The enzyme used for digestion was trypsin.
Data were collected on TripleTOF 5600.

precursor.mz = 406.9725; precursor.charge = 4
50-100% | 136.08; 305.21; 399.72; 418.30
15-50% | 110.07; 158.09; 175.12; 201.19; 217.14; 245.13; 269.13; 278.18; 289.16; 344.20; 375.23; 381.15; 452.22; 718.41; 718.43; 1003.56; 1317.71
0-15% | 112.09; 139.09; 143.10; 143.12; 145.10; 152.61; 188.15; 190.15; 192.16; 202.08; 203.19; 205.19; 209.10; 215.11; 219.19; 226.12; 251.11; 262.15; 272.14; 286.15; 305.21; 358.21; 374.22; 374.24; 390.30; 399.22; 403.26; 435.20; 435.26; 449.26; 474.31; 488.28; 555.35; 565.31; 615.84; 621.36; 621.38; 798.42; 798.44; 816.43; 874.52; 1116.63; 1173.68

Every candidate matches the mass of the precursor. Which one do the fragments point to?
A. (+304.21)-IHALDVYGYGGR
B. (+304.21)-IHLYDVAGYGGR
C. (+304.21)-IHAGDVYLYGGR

(+304.21)-IHAGDVYLYGGR, choice C.

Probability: 0.99
Ions assigned: {"immonium H": 110.07, "immonium Y": 136.08, "y1-NH3": 158.09, "y1": 175.12, "int(HA)": 209.10, "y2-NH3": 215.11, "y3-NH3": 272.14, "b2²⁺": 278.18, "y3": 289.16, "cleaved tag": 305.21, "int(HAGD)": 381.15, "a1": 390.30, "b5²⁺": 399.72, "b1": 418.30, "y4-NH3": 435.20, "b6²⁺": 449.26, "y4": 452.22, "b2": 555.35, "y5": 565.31, "b5": 798.44}